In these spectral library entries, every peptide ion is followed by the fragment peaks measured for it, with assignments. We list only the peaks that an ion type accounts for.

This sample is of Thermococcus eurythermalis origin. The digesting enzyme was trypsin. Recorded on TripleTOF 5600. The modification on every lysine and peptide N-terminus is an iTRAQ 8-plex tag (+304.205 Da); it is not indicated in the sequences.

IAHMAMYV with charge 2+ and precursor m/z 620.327
104.053=14 (M immonium)
110.070=65 (H immonium)
136.074=61 (Y immonium)
281.150=32 (y2+)
305.211=20 (cleaved tag)
418.291=51 (b1+)
489.334=100 (b2+)
598.398=17 (a3+)
626.397=56 (b3+)
757.433=83 (b4+)
828.475=25 (b5+)
931.512=11 (a6+)
959.508=23 (b6+)
Probability: 99%

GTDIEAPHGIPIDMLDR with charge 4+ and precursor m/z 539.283
110.069=42 (H immonium)
175.116=100 (y1+)
292.139=34 (internal-PHG)
305.209=34 (cleaved tag)
362.230=35 (b1+)
534.277=43 (y4+)
578.314=46 (b3+)
649.298=70 (y5+)
820.437=30 (b5+)
891.460=55 (b6+)
1125.567=31 (b8+)
Probability: 99%

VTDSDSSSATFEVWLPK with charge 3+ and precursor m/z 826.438
249.123=19 (internal-TF)
277.120=14 (internal-FE)
404.277=27 (b1+)
451.315=25 (y1+)
505.325=11 (b2+)
548.370=100 (y2+)
661.445=20 (y3+)
822.422=15 (b5+)
847.533=11 (y4+)
909.448=11 (b6+)
978.464=13 (b7-H2O+)
1065.501=13 (b8-H2O+)
1083.511=8 (b8+)
1154.556=15 (b9+)
1237.584=14 (b10-H2O+)
1255.604=14 (b10+)
Probability: 99%

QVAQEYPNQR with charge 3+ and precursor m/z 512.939
136.074=29 (Y immonium)
175.118=18 (y1+)
200.102=8 (internal-AQ)
212.102=14 (internal-PN)
258.107=5 (internal-QE)
286.150=10 (y2-NH3+)
305.209=8 (cleaved tag)
400.194=9 (y3-NH3+)
405.274=12 (a1+)
417.218=10 (y3+)
433.267=100 (b1+)
497.246=16 (y4-NH3+)
504.339=11 (a2+)
532.338=33 (b2+)
603.370=20 (b3+)
677.337=23 (y5+)
731.435=8 (b4+)
806.386=15 (y6+)
860.467=5 (b5+)
917.400=5 (y7-NH3+)
934.428=8 (y7+)
1005.479=7 (y8+)
Probability: 99%

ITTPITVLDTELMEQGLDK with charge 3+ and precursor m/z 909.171
294.182=36 (internal-TPI-H2O)
305.210=20 (cleaved tag)
312.191=12 (internal-TPI)
418.292=75 (b1+)
451.314=100 (y1+)
519.340=28 (b2+)
566.343=49 (y2+)
602.375=44 (b3-H2O+)
620.385=94 (b3+)
736.448=78 (y4+)
830.525=63 (b5+)
847.473=23 (y5-NH3+)
864.508=21 (y5+)
913.563=36 (b6-H2O+)
931.577=84 (b6+)
993.547=30 (y6+)
1012.639=22 (b7-H2O+)
1030.638=14 (b7+)
1124.571=16 (y7+)
1143.724=46 (b8+)
Probability: 99%